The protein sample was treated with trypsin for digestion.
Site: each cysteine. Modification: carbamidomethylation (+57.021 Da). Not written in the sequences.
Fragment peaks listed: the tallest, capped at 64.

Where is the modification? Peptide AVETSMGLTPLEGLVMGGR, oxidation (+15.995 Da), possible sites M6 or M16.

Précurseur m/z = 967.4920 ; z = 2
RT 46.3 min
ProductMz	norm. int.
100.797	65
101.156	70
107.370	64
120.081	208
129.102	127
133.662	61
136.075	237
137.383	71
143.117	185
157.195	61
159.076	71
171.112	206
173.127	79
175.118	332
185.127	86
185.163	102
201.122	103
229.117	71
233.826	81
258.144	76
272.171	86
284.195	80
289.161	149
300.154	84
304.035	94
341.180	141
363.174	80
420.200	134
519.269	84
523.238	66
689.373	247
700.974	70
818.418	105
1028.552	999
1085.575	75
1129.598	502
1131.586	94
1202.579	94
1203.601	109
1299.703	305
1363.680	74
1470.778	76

M6 carries the modification: AVETSM[Oxidation]GLTPLEGLVMGGR. Agreement with y10+ at 1028.552, y11+ at 1129.598 and y13+ at 1299.703 is found for M6 but not for M16.

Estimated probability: 99%
Marked peaks: y10+ = 1028.552, y11+ = 1129.598, y1+ = 175.118, y13+ = 1299.703, y7+ = 689.373, b2+ = 171.112, a2+ = 143.117, y3+ = 289.161, y4+ = 420.200, y8+ = 818.418, int VE-CO = 201.122, y5+ = 519.269, b3+ = 300.154, int VE = 229.117